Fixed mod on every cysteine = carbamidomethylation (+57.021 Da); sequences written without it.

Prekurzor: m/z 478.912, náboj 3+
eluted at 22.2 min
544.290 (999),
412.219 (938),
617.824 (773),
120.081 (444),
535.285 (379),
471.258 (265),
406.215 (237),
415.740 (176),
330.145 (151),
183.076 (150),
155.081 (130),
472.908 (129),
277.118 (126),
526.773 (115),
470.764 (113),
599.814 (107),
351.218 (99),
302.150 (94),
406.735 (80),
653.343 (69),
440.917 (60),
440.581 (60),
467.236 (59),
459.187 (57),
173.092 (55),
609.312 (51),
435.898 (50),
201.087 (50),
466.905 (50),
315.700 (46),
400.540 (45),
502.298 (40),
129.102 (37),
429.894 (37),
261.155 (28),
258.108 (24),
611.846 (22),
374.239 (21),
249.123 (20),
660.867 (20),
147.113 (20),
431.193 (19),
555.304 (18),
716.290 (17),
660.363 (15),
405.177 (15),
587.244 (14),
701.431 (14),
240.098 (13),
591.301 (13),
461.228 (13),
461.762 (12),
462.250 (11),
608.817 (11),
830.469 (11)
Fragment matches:
- 147.11: y1
- 261.16: y2
- 374.24: y3
- 502.30: y4
- 315.70: y5++
- 701.43: y6
- 351.22: y6++
- 830.47: y7
- 415.74: y7++
- 544.29: y9++
- 617.82: y10++
- 412.22: y10+++
- 653.34: y11++
- 435.90: y11+++
- 201.09: b2
- 129.10: y1-H2O
- 406.74: y7-H2O++
- 470.76: y8-H2O++
- 471.26: y8-NH3++
- 535.29: y9-H2O++
- 608.82: y10-H2O++
- 609.31: y10-NH3++
- 183.08: b2-H2O
- 330.15: b3-H2O
- 459.19: b4-H2O
- 587.24: b5-H2O
- 716.29: b6-H2O
- 173.09: a2
- 472.91: p-H2O+++
- 240.10: int. EQ-H2O
- 249.12: int. FE-CO
- 258.11: int. EQ
- 277.12: int. FE
- 405.18: int. FEQ
- 120.08: imm. F
Candidate peptides: {"EAFEQEAKQINK": 0.99}
Formula: C62H99N17O22; Monoisotopic mass: 1433.7151 Da

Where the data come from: Sample conditions: run type: standard. MS2 fragmentation method: HCD. Source: synthetic peptides.